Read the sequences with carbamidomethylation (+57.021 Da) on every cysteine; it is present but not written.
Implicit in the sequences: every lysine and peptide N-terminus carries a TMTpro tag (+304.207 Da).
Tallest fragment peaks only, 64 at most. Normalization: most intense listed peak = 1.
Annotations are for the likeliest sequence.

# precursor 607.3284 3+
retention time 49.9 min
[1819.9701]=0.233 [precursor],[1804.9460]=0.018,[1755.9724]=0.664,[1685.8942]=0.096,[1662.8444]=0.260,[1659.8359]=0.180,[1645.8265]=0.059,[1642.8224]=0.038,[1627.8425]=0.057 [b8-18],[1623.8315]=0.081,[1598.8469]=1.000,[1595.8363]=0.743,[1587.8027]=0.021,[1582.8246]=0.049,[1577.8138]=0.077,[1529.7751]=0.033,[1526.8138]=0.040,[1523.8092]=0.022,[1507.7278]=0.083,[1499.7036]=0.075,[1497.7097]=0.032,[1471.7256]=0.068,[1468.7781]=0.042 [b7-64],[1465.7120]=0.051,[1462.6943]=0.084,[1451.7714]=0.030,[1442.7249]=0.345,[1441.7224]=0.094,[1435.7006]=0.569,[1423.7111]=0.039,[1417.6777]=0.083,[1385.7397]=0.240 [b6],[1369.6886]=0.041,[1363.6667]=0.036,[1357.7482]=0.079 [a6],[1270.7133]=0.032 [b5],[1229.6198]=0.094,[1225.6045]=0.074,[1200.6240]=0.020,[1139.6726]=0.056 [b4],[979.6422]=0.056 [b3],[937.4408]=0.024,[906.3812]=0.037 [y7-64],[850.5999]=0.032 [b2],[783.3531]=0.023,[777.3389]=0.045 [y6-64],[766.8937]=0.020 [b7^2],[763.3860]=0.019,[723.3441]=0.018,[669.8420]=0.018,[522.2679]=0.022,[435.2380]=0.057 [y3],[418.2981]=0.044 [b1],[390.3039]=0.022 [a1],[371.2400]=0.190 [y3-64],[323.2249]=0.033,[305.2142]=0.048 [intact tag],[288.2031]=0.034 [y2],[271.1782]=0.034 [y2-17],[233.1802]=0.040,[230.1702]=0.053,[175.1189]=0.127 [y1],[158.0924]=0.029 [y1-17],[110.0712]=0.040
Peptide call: LKECMDM[+15.9949]LR (highly likely, 90%)
Formula: C64[13C]14H136N16[15N]4O22S3
Monoisotopic mass: 1818.9651 Da
Precursor error: -1.0 ppm
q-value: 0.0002
Protein match: Glutaminase kidney isoform, mitochondrial (Gls, P13264)
Location: 180-188
Species: Rattus norvegicus
Measured neutral mass: 1818.963 Da
Order taken from the database: none

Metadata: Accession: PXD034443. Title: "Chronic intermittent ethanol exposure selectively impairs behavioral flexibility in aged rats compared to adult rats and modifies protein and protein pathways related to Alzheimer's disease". The biological material was derived from Rattus norvegicus. Sample details: material: hippocampus; time: aged (70 weeks old at start); tmt mix: ethanol gavage and water gavage rats; fraction: 11. The protein sample was treated with trypsin for digestion. Instrument = Q Exactive HF.